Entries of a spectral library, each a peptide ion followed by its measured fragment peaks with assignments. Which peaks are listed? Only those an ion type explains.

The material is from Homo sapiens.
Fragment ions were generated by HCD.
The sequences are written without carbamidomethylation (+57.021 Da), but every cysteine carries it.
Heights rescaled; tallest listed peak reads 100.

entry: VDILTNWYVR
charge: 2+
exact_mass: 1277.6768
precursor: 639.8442
m_z: [136.076, 158.092, 159.091, 175.119, 187.107, 199.180, 201.123, 215.102, 216.100, 227.175, 229.118, 257.160, 274.186, 300.190, 328.186, 402.175, 420.222, 437.251, 467.250, 623.328, 737.371, 820.402, 821.388, 838.419, 933.494, 951.503, 1064.589, 1179.611]
relInt: [18, 3, 6, 30, 19, 17, 11, 39, 5, 7, 7, 4, 8, 5, 30, 5, 4, 14, 4, 18, 30, 4, 4, 100, 6, 64, 21, 15]
ann: ["Imm-Y", "y(1)-17", "Imm-W", "y(1)", "a(2)", "internal IL-28", "internal DI-28", "b(2)", "internal TN", "internal IL", "internal DI", "y(2)-17", "y(2)", "a(3)", "b(3)", "internal TNW", "y(3)-17", "y(3)", "y(7)-18(2+)", "y(4)", "y(5)", "y(6)-18", "y(6)-17", "y(6)", "y(7)-18", "y(7)", "y(8)", "y(9)"]
Match confidence: confident, 99%